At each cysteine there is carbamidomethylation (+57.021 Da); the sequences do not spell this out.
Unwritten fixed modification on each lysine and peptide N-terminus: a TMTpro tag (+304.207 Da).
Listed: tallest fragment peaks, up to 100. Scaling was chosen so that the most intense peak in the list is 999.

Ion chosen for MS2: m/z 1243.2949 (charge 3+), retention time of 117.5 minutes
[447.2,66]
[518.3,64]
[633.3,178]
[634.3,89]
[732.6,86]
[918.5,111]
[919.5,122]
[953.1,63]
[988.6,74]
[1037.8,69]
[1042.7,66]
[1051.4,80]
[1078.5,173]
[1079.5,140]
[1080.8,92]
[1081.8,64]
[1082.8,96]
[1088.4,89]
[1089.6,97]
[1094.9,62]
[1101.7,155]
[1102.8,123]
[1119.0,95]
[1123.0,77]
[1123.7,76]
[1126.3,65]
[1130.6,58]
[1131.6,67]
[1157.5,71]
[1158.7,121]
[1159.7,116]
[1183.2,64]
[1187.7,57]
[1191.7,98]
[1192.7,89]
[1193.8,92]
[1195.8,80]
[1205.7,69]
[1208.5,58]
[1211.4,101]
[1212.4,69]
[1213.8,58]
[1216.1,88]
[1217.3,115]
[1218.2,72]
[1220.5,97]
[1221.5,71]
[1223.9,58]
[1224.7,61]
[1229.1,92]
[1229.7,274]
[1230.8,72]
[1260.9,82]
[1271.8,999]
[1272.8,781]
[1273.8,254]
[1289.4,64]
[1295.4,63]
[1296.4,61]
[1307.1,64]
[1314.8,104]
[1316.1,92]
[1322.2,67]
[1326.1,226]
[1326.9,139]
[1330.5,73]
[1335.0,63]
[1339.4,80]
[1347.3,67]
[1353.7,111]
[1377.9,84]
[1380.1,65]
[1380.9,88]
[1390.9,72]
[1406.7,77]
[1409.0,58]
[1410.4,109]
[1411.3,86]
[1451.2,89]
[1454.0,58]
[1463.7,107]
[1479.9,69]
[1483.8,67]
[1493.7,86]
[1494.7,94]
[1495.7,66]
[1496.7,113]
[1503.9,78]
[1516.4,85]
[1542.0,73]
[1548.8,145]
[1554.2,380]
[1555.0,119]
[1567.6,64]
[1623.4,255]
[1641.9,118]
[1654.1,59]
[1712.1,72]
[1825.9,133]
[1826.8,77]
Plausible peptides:
1. ILVQDDLGLPN(deam)GLTFDAFSSQLCWVDAGTNR, high, 90%
Calculated mass: 3726.8524 Da
Intensity explained: 35%
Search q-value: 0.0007
Protein's organism: Homo sapiens
Precursor neutral mass: 3726.863 Da
Order taken from the database: I1-D6, P10-N11, G12-L13, T14-F18, S20-L22, W24-V25, G28-R31
Assigned peaks: [(447.2, "y4"), (518.3, "y5"), (633.3, "y6"), (634.3, "y6 M+1"), (918.5, "y8"), (988.6, "b6"), (1078.5, "y9"), (1079.5, "y9 M+1"), (1101.7, "b7"), (1102.8, "b7 M+1"), (1158.7, "b8"), (1229.1, "y22++"), (1271.8, "b9"), (1272.8, "b9 M+1"), (1326.1, "b22++"), (1406.7, "y12"), (1483.8, "b11"), (1493.7, "y13"), (1494.7, "y13 M+1"), (1548.8, "b25++"), (1654.1, "b13")]

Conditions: The origin of the sample is Homo sapiens. The sample: material: retina (macular punch inferior to fovea); mixed in multiplex: post-mortem interval 12 h and 18 h, 7 donors; fraction: high pH fraction 29% acetonitrile. Enzymatic digestion was performed using trypsin. Acquisition: CID on Orbitrap Eclipse. The fragment scans are low resolution (about ±0.5 m/z).